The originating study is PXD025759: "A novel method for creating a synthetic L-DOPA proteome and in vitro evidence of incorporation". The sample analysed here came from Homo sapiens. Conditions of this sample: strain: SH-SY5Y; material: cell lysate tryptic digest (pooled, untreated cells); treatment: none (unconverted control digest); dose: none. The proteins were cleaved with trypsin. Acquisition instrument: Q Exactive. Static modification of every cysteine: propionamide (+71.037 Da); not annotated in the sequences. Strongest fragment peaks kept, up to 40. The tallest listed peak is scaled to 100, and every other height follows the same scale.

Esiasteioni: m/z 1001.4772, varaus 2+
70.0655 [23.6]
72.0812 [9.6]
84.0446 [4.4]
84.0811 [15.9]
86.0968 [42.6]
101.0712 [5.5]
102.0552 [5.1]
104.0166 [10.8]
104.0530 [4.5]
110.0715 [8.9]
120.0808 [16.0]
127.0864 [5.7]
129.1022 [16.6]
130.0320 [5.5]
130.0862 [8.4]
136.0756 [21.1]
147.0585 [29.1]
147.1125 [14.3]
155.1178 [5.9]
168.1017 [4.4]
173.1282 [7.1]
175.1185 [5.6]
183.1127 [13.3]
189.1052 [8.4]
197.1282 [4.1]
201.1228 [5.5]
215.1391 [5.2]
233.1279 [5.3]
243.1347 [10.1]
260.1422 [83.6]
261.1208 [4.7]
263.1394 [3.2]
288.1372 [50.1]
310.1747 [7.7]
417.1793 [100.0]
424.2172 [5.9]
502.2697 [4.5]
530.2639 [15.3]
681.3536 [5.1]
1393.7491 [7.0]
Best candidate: CLELFSELAEDKENYK
Conf.: 90%
Modifications: only the fixed ones
Bonds covered: 7 of 15
Protein: Heat shock protein HSP 90-beta (HSP90AB1, P08238)
Location: 412-427
Neutral mass: 2000.940 Da
Order not shown by the fragments: C1-L2, F5-D11, K12-E13
Assigned peaks:
- imm E-H2O, 84.0446
- imm K-NH3, 84.0811
- imm L/I, 86.0968
- imm E, 102.0552
- imm F, 120.0808
- y1-H2O+, 129.1022
- y1-NH3+, 130.0862
- imm Y, 136.0756
- a1+, 147.0585
- y1+, 147.1125
- int. LE-CO, 215.1391
- int. LE, 243.1347
- a2+, 260.1422
- b2+, 288.1372
- y2+, 310.1747
- b3+, 417.1793
- y3+, 424.2172
- a4+, 502.2697
- b4+, 530.2639
- y5+, 681.3536